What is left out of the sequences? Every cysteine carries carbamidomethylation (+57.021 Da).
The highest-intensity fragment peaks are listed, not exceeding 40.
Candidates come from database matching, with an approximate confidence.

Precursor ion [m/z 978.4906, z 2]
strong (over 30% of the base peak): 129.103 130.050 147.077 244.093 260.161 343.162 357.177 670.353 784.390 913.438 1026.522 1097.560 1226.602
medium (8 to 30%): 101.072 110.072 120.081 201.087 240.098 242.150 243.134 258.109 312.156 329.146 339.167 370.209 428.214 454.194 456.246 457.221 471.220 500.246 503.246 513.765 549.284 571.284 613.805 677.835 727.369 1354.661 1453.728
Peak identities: {"y1 +Q": 147.077, "y2 +L": 260.161, "y4 +DQ": 503.246, "b4": 500.246, "b5 +A": 571.284, "b6 +V": 670.353, "b7 +N": 784.390, "b8 +E": 913.438, "b8++": 457.221, "b9 +L": 1026.522, "b9++": 513.765, "b10 +A": 1097.560, "b10++": 549.284, "b11 +E": 1226.602, "b11++": 613.805, "b12 +Q": 1354.661, "b12++": 677.835, "b13 +V": 1453.728, "b13++": 727.369, "y1-NH3": 130.050, "y2-H2O": 242.150, "y2-NH3": 243.134, "y3-H2O": 370.209, "internal-AE": 201.087, "internal-EQ-H2O": 240.098, "internal-QD": 244.093, "internal-EQ": 258.109, "internal-AEQ": 329.146, "internal-NEL-H2O": 339.167, "internal-VNE": 343.162, "internal-NEL": 357.177, "internal-NELA": 428.214, "internal-VNEL": 456.246, "internal-QVDQ": 471.220, "immonium Q": 101.072}
Candidates, best first: {"KQQDAVNELAEQVDQLQ": "99%"}
PTMs: none; Chemical formula: C81H134N24O32; Monoisotopic mass: 1954.9596 Da; Precursor error: +3.6 ppm; Neutral mass: 1954.967 Da; Residues the ladder does not order: K1-D4, D14-Q15

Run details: The sample was obtained from Macrostomum lignano. The sample: strain: DV1; material: tail tissue; extract: deglycosylated. The enzyme used for digestion was Lys-N. Instrument used: Q Exactive. Fragmentation used: HCD.